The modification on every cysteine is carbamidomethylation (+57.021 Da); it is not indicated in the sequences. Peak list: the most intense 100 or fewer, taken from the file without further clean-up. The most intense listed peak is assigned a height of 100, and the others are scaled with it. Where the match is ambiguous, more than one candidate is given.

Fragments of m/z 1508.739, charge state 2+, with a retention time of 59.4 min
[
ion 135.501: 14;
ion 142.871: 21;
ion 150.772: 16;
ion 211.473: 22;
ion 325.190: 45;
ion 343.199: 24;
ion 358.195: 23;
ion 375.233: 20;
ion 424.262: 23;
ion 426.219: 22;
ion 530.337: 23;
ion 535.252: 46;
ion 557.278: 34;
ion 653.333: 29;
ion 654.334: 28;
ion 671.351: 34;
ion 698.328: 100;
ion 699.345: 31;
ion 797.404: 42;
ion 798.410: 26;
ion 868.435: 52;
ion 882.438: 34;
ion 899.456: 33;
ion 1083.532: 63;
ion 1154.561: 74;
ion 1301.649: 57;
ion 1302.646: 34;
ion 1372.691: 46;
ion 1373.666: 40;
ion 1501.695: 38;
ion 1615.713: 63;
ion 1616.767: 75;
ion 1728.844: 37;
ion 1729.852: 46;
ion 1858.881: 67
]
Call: AGLTVNDIDIFEINEAFASQAVYCVEK - probable, 90%
PTMs: only the fixed ones | Bond coverage: 15 of 26 | Precursor neutral mass: 3015.463 Da | Order not shown by the fragments: A1-T4, V5-D7, I8-D9, I10-E12, S19-Q20, V25-K27
Matched peaks: 325.190 [b4-H2O] | 343.199 [b4] | 358.195 [y3-NH3] | 375.233 [y3] | 424.262 [b5-H2O] | 535.252 [y4] | 653.333 [b7-H2O] | 671.351 [b7] | 698.328 [y5] | 797.404 [y6] | 798.410 [y6 M+1] | 868.435 [y7] | 882.438 [b9-NH3] | 899.456 [b9] | 1083.532 [y9] | 1154.561 [y10] | 1301.649 [y11] | 1302.646 [y11 M+1] | 1372.691 [y12] | 1501.695 [y13] | 1615.713 [y14] | 1728.844 [y15] | 1729.852 [y15 M+1]

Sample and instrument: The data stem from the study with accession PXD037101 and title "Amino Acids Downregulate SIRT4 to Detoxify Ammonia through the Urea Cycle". The origin of the sample is Mus musculus. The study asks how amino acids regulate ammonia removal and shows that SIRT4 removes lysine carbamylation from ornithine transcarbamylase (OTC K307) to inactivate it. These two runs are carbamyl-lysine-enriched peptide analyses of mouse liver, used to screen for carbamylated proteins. Recorded for this sample: material: liver; extract: carbamyl-lysine peptide immunoenrichment. Digested with trypsin. Instrument = Orbitrap Fusion Lumos; fragmentation = HCD.